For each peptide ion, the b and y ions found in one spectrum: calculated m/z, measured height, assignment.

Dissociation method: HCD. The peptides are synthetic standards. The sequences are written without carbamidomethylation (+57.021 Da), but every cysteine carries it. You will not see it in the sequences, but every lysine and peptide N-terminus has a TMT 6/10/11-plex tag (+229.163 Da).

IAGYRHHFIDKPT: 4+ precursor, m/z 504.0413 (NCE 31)
217.118 69 y2
287.692 1 y3(2+)
343.254 2 b1
355.537 19 b7(3+)
395.742 6 b5(2+)
404.559 30 b8(3+)
442.254 7 b9(3+)
464.272 27 b6(2+)
480.596 41 b10(3+)
532.801 87 b7(2+)
543.811 2 y7(2+)
574.376 13 y3
599.682 100 b11(3+)
606.335 19 b8(2+)
662.877 2 b9(2+)
689.403 18 y4
720.391 21 b10(2+)
802.487 9 y5

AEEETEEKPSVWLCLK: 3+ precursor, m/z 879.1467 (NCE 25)
301.207 12 b1
376.276 48 y1
430.250 8 b2
489.360 12 y2
559.292 12 b3
649.390 24 y3
688.335 8 b4
702.867 100 b8(2+)
751.393 8 b9(2+)
762.474 20 y4
794.986 32 y9(2+)
844.443 56 b11(2+)
859.507 16 y10(2+)
918.425 12 b6
924.029 4 y11(2+)
937.483 32 b12(2+)
948.554 32 y5
974.553 16 y12(2+)
994.025 24 b13(2+)
1039.074 8 y13(2+)
1074.040 16 b14(2+)
1130.582 12 b15(2+)
1168.116 8 y15(2+)
1231.707 36 y8

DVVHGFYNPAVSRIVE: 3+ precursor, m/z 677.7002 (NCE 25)
148.060 3 y1
247.129 3 y2
340.700 18 b4(2+)
345.197 2 b1
369.211 42 b5(2+)
435.756 23 y8(2+)
442.745 49 b6(2+)
444.266 1 b2
492.777 4 y9(2+)
516.314 2 y4
524.277 38 b7(2+)
543.334 10 b3
581.298 100 b8(2+)
603.346 8 y5
629.825 6 b9(2+)
665.343 8 b10(2+)
676.354 1 y12(2+)
680.393 7 b4
702.414 7 y6
714.877 3 b11(2+)
737.414 1 b5
744.883 2 y13(2+)
773.452 5 y7
870.504 32 y8
884.483 2 b6
892.986 1 b14(2+)
942.520 1 b15(2+)
984.547 10 y9
1047.546 2 b7
1147.611 5 y10
1161.589 2 b8

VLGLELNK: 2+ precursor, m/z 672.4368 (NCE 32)
329.239 100 b1
376.276 25 y1
442.323 56 b2
490.319 32 y2
499.344 28 b3
508.321 2 y7(2+)
603.403 43 y3
612.428 29 b4
732.445 36 y4
741.471 44 b5
845.529 18 y5
854.555 21 b6
902.551 74 y6
968.598 14 b7
1015.635 99 y7

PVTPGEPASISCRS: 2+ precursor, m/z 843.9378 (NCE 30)
426.291 61 b2
509.214 4 y4
527.339 100 b3
709.330 4 y6
791.416 19 b13(2+)
810.456 56 b6
877.420 43 y8
978.546 4 b8
1063.484 5 y10
1065.578 4 b9
1160.536 53 y11
1178.662 6 b10
1261.584 19 y12
1360.653 5 y13

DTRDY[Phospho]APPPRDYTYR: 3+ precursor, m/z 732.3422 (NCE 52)
175.119 100 y1
301.677 10 b3(2+)
338.182 18 y2
345.197 59 b1
359.190 52 b4(2+)
439.230 7 y3
446.245 12 b2
480.705 17 b5(2+)
485.741 3 y7(2+)
516.223 18 b6(2+)
534.267 3 y8(2+)
564.750 6 b7(2+)
582.793 4 y9(2+)
602.293 34 y4
613.276 4 b8(2+)
717.320 10 y5
797.367 4 b11(2+)
1031.440 1 b6

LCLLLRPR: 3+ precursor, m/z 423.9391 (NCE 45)
175.119 59 y1
271.182 4 y4(2+)
272.172 54 y2
327.724 3 y5(2+)
343.254 89 b1
384.266 6 y6(2+)
428.273 2 y3
464.281 7 y7(2+)
503.285 100 b2
541.357 5 y4
616.369 18 b3
654.441 5 y5
729.453 4 b4
767.525 2 y6
927.556 2 y7

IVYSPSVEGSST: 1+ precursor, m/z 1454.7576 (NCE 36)
343.254 92 b1
442.323 100 b2
605.386 74 b3
692.418 51 b4
763.347 4 y8
789.471 2 b5
876.503 18 b6
975.571 5 b7
1104.614 5 b8
1161.635 2 b9

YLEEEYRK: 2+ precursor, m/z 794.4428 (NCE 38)
376.276 100 y1
393.234 98 b1
412.745 10 y4(2+)
477.266 13 y5(2+)
506.318 30 b2
532.377 9 y2
606.809 6 b7(2+)
635.360 45 b3
695.440 67 y3
764.403 68 b4
824.483 24 y4
893.445 49 b5
953.525 27 y5
1056.509 18 b6
1082.568 13 y6
1195.652 28 y7
1212.610 9 b7